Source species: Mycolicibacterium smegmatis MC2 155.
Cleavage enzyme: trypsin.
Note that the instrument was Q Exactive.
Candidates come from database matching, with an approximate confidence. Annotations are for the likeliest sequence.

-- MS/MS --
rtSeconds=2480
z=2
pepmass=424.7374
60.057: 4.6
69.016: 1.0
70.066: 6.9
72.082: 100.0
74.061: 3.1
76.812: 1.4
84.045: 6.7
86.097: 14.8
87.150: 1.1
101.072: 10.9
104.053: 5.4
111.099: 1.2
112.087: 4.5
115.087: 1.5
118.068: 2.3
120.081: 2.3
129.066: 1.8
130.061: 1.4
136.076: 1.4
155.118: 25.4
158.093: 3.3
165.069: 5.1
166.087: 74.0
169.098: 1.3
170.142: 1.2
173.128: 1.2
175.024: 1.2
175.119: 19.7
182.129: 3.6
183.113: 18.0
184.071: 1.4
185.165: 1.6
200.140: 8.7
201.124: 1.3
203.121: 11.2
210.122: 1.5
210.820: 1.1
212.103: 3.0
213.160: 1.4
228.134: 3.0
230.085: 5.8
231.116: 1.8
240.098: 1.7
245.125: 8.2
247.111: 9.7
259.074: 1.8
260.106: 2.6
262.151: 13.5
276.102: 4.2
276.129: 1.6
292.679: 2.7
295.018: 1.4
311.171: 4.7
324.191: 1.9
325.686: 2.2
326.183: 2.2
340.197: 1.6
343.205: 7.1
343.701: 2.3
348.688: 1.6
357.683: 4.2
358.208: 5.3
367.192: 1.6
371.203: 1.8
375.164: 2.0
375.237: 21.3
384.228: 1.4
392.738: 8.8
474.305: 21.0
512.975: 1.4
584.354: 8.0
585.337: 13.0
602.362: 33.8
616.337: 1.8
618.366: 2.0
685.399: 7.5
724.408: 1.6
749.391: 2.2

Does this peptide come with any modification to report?
Yes, report oxidation on M2.

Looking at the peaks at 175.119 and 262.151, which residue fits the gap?
The spacing of 87.032 matches serine (S), whose residue mass is 87.032.

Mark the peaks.
Imm-V	72.082
Imm-Q-NH3	84.045
Imm-L/I	86.097
Imm-Q	101.072
Imm-M	104.053
Imm-R-NH3	112.087
y1-NH3	158.093
internal LS-CO	173.128
y1	175.119
b2-CH4SO	183.113
internal VL-CO	185.165
internal QV-CO	200.140
internal LS	201.124
internal VL	213.160
internal QV	228.134
y2-NH3	245.125
b2	247.111
y2	262.151
internal M(+15.99)Q	276.102
y5-H2O²⁺	292.679
b3-CH4SO	311.171
y3-NH3	358.208
y3	375.237
p-CH4SO²⁺	392.738
y4	474.305
y5-H2O	584.354
y5-NH3	585.337
y5	602.362
y6-CH4SO	685.399
y6	749.391

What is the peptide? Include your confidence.
VM(+15.99)QVLSR [99%]

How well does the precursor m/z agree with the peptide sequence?
Calculation gives m/z 424.7366, hence an error of +2.0 ppm.

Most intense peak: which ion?
That peak, m/z 72.082, is Imm-V: the immonium ion of valine.